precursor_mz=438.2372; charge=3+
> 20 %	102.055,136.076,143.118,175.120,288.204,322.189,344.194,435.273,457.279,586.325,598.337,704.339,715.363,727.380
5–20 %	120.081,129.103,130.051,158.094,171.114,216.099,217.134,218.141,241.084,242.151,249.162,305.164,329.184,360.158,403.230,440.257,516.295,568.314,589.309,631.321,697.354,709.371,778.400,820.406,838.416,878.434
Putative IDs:
* KSQLEEYLFR (firm)
Mods: none
Precursor mass error: +5.7 ppm
Share of listed intensity explained: 63%
Protein: Threonine--tRNA ligase (thrS, A0A1M6F7E6)
Precursor neutral mass: 1311.690 Da
Residues the ladder does not order: K1-Q3
Annotation:
m/z 102.055: immonium E
m/z 120.081: immonium F
m/z 136.076: immonium Y
m/z 158.094: y1-NH3
m/z 175.120: y1
m/z 216.099: int(SQ)
m/z 218.141: y3(2+)
m/z 242.151: int(QL)
m/z 305.164: y2-NH3
m/z 322.189: y2
m/z 329.184: int(SQL)
m/z 344.194: b3
m/z 435.273: y3
m/z 457.279: b4
m/z 568.314: b5-H2O
m/z 586.325: b5
m/z 598.337: y4
m/z 697.354: b6-H2O
m/z 709.371: y5-H2O
m/z 715.363: b6
m/z 727.380: y5
m/z 838.416: y6-H2O
m/z 878.434: b7

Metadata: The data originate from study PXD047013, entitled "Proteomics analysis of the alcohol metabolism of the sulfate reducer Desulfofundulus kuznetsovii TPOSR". The analysed material came from Desulfofundulus sp. TPOSR. Conditions of this sample: strain: TPOSR (DSM 110707); genome: GCF_011393055.1; material: cells; treatment: lactate (20 mM) as electron donor; time: mid-exponential phase. Protein digestion was performed with trypsin. The spectra come from Orbitrap Exploris 480, and fragmentation was by HCD.